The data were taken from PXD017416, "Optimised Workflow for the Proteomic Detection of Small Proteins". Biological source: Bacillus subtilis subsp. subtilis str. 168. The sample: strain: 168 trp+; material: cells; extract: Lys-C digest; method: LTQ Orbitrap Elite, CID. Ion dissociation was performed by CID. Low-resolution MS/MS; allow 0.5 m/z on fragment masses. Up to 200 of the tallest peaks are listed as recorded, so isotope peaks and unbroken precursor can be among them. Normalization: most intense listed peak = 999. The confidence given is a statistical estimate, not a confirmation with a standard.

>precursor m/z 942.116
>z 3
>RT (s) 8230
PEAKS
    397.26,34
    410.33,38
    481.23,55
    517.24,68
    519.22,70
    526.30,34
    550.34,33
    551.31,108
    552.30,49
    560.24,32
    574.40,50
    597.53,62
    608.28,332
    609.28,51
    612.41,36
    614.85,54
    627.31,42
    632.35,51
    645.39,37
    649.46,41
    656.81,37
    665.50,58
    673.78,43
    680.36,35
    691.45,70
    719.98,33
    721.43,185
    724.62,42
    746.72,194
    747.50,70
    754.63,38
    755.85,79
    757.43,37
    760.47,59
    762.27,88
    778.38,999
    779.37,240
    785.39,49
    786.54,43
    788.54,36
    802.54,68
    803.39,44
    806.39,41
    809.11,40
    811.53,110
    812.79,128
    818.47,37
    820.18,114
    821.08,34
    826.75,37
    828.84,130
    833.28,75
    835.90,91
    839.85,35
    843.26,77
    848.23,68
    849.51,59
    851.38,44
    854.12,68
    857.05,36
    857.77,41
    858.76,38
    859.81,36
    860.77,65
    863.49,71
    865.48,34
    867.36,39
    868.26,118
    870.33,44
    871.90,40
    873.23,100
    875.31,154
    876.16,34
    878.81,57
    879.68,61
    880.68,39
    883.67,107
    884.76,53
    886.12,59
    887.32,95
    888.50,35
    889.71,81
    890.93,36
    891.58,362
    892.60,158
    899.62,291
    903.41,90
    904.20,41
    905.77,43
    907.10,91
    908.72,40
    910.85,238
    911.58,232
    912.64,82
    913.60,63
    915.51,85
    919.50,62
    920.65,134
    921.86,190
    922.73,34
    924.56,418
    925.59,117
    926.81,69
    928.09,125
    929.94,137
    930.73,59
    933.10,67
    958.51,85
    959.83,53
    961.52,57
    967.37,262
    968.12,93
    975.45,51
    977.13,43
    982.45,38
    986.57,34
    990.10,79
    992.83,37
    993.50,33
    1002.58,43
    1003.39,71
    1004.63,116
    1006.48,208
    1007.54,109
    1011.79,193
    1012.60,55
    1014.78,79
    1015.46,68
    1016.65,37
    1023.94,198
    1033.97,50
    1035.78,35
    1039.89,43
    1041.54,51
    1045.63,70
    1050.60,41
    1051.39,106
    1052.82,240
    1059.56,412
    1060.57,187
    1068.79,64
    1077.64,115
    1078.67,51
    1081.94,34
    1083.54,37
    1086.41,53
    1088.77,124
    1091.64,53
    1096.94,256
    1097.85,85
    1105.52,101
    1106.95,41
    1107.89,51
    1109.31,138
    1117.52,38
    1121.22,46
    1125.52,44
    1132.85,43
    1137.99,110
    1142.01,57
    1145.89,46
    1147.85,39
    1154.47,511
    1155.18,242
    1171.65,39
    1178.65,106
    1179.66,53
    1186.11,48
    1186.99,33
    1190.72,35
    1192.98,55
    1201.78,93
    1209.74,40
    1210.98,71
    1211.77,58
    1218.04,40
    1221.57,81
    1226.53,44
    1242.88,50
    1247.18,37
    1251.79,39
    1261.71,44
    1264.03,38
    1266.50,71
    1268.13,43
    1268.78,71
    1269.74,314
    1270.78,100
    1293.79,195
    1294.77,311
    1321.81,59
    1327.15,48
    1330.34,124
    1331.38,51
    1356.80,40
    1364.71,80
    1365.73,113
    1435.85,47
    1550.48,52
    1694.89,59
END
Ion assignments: y4 (551.31), y5 +G (608.28), y6 +L (721.43), y7 +G (778.38), y8 +I (891.58), y9 +I (1004.63), y11 +DA (1190.72), y16++ (883.67), y21++ (1221.57), b8 (1059.56), b10 +PI (1269.74), b11 +S (1356.80), b15++ (910.85), b17++ +II (1023.94), b18++ +G (1052.82), b19++ +L (1109.31), y9-H2O (986.57), b16-H2O++ (958.51), y4 isotope (552.30), y5 isotope (609.28), y7 isotope (779.37), y8 isotope (892.60), b8 isotope (1060.57), b10 isotope (1270.78)
First choice: (carb)-QVLFQDREPISYDDAIIGLGC(cam)EDK
ID confidence: 0.85
Modifications: carbamylation on the N-terminus and carbamidomethylation on C21
Calculated monoisotopic mass: 2823.3385 Da
From protein: NADH dehydrogenase-like protein YutJ (yutJ, O32117)
Protein positions: 85-108
Precursor neutral mass: 2823.326 Da
Residues whose order the peaks leave open: Q1-L3, F4-E8, P9-I10, Y12-D13, D14-A15, C21-K24